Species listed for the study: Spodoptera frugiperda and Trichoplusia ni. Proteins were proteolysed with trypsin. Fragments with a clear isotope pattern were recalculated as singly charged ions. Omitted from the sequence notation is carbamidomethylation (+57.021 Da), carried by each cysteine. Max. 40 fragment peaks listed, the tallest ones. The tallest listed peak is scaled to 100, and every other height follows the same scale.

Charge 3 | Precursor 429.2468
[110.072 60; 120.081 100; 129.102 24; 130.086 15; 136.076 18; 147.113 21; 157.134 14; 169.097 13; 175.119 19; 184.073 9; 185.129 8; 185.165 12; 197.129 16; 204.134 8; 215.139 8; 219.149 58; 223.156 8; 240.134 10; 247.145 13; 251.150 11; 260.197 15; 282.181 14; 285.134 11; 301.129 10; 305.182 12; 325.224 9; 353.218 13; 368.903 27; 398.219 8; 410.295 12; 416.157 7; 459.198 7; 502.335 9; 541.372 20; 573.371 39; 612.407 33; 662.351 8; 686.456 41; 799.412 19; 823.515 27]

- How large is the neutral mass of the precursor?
  It is 1284.719 Da, since (m/z − 1.00728) × 3 gives that value.

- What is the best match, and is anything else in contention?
  IADYHLALITR
Certainty: 0.99

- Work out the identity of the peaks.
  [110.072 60 imm. H; 120.081 100 unassigned; 129.102 24 unassigned; 130.086 15 unassigned; 136.076 18 imm. Y; 147.113 21 unassigned; 157.134 14 a(2); 169.097 13 unassigned; 175.119 19 y(1); 184.073 9 unassigned; 185.129 8 b(2); 185.165 12 unassigned; 197.129 16 unassigned; 204.134 8 unassigned; 215.139 8 unassigned; 219.149 58 unassigned; 223.156 8 unassigned; 240.134 10 unassigned; 247.145 13 unassigned; 251.150 11 unassigned; 260.197 15 unassigned; 282.181 14 unassigned; 285.134 11 unassigned; 301.129 10 unassigned; 305.182 12 unassigned; 325.224 9 unassigned; 353.218 13 unassigned; 368.903 27 unassigned; 398.219 8 unassigned; 410.295 12 unassigned; 416.157 7 int DYH; 459.198 7 unassigned; 502.335 9 y(4); 541.372 20 unassigned; 573.371 39 y(5); 612.407 33 unassigned; 662.351 8 unassigned; 686.456 41 y(6); 799.412 19 unassigned; 823.515 27 y(7)]